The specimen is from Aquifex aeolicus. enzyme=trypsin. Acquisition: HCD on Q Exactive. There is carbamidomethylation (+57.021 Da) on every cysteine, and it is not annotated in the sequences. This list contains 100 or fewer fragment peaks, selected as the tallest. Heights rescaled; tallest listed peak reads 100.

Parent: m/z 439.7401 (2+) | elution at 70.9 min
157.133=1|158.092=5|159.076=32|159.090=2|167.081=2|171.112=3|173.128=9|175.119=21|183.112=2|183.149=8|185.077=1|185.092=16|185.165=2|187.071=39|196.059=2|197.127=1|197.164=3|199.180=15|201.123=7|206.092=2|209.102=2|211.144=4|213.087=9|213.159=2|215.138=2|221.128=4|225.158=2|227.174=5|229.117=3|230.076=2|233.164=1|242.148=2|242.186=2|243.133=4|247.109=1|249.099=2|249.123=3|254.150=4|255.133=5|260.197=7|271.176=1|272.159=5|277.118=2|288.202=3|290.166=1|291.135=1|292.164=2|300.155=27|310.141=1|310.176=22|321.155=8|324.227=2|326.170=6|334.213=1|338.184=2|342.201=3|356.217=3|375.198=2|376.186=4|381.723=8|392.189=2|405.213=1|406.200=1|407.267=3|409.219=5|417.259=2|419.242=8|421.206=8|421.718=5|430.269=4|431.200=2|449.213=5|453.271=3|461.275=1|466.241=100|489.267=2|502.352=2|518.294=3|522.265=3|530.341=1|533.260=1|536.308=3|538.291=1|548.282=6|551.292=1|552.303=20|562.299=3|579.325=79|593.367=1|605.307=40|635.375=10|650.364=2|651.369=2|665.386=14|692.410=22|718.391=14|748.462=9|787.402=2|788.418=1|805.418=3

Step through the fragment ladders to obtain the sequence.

The precursor ion (m/z 439.7401, charge 2+) has a neutral mass of 877.466 Da.

Series: y; read from: C-terminus; start: water plus a proton (19.018):
y1 175.119: +156.101 = R
y2 338.184: +163.065 = Y
y3 409.219: +71.035 = A
y4 466.241: +57.022 = G
y5 579.325: +113.084 = L/I
y6 692.410: +113.085 = L/I
Remaining mass between the last y ion and MH+: 186.06 = a gap that fits W, or A + D, or E + G (order open)

b series read N-terminus first; origin at a proton (1.007):
b ion 187.071: +186.064 = a gap that fits W, or A + D, or E + G (order open)
b ion 300.155: +113.084 = L/I

These singly charged ions give only part of the sequence: {186.064}LLGAYR. L stands for leucine or isoleucine, which have the same mass.

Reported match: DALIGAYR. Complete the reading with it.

186.064 = DA (calculated 186.064)
The peptide's calculated mass is 877.466 Da.

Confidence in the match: 99%
Explained peaks:
* 466.24 = y4
* 579.33 = y5
* 187.07 = b2
* 159.08 = a2
* 300.16 = b3
* 692.41 = y6
* 175.12 = y1
* 199.18 = internal LI-CO
* 321.16 = y2-NH3
* 449.21 = y4-NH3
* 409.22 = y3
* 158.09 = y1-NH3
* 227.17 = internal LI
* 272.16 = a3
* 562.30 = y5-NH3
* 171.11 = internal IG
* 392.19 = y3-NH3
* 338.18 = y2
* 242.15 = internal IGA
* 405.21 = internal IGAY
* 290.17 = y5++